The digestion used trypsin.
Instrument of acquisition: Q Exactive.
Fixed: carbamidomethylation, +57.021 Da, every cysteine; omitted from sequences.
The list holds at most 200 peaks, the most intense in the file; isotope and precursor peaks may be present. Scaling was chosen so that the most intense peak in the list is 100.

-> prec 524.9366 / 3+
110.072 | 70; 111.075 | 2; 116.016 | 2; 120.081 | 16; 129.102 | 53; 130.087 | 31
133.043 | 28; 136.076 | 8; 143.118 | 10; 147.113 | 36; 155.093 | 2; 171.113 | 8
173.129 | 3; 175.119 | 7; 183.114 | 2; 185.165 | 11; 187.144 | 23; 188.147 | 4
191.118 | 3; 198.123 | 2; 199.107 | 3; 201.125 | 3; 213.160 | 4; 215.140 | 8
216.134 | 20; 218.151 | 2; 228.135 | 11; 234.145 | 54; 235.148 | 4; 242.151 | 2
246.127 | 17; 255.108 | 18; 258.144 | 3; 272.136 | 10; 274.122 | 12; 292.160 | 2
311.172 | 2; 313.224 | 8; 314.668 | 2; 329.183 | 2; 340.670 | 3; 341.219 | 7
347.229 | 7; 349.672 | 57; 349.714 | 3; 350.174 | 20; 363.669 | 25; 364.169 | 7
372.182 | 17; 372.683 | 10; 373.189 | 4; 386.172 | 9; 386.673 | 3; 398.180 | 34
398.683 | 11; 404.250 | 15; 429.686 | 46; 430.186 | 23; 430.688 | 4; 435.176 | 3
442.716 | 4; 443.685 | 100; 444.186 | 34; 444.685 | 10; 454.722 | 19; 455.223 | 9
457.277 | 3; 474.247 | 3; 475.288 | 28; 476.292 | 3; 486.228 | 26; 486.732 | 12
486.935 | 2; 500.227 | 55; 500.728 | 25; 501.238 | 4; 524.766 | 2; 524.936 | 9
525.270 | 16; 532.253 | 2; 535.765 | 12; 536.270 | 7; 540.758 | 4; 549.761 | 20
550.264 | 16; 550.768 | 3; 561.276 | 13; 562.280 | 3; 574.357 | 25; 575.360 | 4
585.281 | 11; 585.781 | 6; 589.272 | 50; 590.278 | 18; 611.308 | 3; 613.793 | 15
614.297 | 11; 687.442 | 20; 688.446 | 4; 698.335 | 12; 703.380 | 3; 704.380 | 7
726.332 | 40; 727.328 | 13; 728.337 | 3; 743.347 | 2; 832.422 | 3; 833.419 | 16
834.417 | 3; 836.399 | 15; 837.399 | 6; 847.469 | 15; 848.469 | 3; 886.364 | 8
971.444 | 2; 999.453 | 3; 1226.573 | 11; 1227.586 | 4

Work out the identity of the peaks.
443.69 is b7++ | 110.07 is H immonium | 500.23 is b8++ | 234.15 is y2+ | 129.10 is y1-H2O+ | 589.27 is b5+ | 726.33 is b6+ | 147.11 is y1+ | 444.19 is b7++ M+1 | 130.09 is y1-NH3+ | 133.04 is C(cam) immonium | 475.29 is y5+ | 574.36 is y6+ | 363.67 is b6++ | 500.73 is b8++ M+1 | 549.76 is b9++ | 687.44 is y7+ | 216.13 is y2-H2O+ | 590.28 is b5+ M+1 | 255.11 is b2-NH3+ | 246.13 is internal CL-CO | 525.27 is precursor+++ M+1 | 550.26 is b9++ M+1 | 847.47 is y8+ | 404.25 is y4+ | 613.79 is b11++ | 561.28 is a5+ | 698.34 is a6+ | 274.12 is internal CL | 1226.57 is b11+ | 614.30 is b11++ M+1 | 585.28 is b10++ | 228.14 is internal VAG | 185.17 is internal LV-CO | 444.69 is b7++ M+2 | 272.14 is b2+ | 143.12 is internal VA-CO | 524.94 is precursor+++ | 886.36 is b7+ | 171.11 is internal VA | 136.08 is Y immonium | 341.22 is internal LVAG | 364.17 is b6++ M+1 | 347.23 is y3+ | 585.78 is b10++ M+1 | 575.36 is y6+ M+1 | 688.45 is y7+ M+1 | 213.16 is internal LV | 235.15 is y2+ M+1 | 373.19 is internal CLV | 1227.59 is b11+ M+1 | 540.76 is b9-H2O++ | 474.25 is internal RPYG | 258.14 is internal GIS | 999.45 is b8+ | 201.13 is internal IS | 476.29 is y5+ M+1 | 173.13 is internal IS-CO | 848.47 is y8+ M+1 | 435.18 is b7-NH3++ | 550.77 is b9++ M+2 | 457.28 is y5-H2O+ | 562.28 is a5+ M+1 | 532.25 is b4+ | 329.18 is internal AGIS | 242.15 is internal AGI | 183.11 is internal IS-H2O | 111.08 is H immonium M+1

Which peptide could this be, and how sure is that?
DRPYGHCLVAGISK, probability 99%

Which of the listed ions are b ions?
b2, b4, b5, b6, b7, b8, b9, b10 and b11.

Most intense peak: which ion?
m/z 443.685 is identified as b7++, representing the first 7 residues (DRPYGHC), charge 2+.